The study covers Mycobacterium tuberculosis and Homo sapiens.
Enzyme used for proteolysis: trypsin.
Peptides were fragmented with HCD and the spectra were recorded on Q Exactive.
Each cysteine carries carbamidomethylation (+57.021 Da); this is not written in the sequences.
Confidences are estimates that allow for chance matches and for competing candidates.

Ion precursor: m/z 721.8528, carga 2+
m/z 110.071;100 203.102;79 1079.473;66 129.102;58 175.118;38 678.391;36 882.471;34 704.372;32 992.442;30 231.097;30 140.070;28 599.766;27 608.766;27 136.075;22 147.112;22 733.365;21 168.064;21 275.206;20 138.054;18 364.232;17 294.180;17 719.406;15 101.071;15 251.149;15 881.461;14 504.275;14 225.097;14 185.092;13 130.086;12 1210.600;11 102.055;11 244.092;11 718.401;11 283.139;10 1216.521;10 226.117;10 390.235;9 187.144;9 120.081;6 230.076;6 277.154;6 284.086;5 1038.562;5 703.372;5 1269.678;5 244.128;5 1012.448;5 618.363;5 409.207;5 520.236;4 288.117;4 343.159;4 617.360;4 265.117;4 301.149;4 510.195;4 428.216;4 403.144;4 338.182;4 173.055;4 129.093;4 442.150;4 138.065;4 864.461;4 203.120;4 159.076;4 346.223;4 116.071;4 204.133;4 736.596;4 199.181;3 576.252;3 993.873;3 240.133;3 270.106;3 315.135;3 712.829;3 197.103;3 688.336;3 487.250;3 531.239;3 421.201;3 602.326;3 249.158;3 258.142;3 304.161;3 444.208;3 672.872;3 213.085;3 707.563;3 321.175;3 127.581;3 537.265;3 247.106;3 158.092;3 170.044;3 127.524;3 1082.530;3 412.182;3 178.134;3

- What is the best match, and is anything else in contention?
  1. ILHSGSDMVQAER | high, 99%

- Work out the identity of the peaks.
  175.12 -> y1 +R, 304.16 -> y2 +E, 602.33 -> y5 +VQA, 733.37 -> y6 +M, 992.44 -> y9 +GSD, 1079.47 -> y10 +S, 1216.52 -> y11 +H, 608.77 -> y11²⁺, 364.23 -> b3 +ILH, 421.20 -> b8²⁺, 158.09 -> y1-NH3, 531.24 -> y10-H2O²⁺, 599.77 -> y11-H2O²⁺, 346.22 -> b3-H2O, 199.18 -> a2, 338.18 -> int(LHS), 101.07 -> imm(Q), 102.06 -> imm(E), 110.07 -> imm(H)

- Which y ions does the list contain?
  y1, y2, y5, y6, y9, y10 and y11.

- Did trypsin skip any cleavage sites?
  None.

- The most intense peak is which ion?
  Ion imm(H) is the peak at m/z 110.071: the immonium ion of histidine.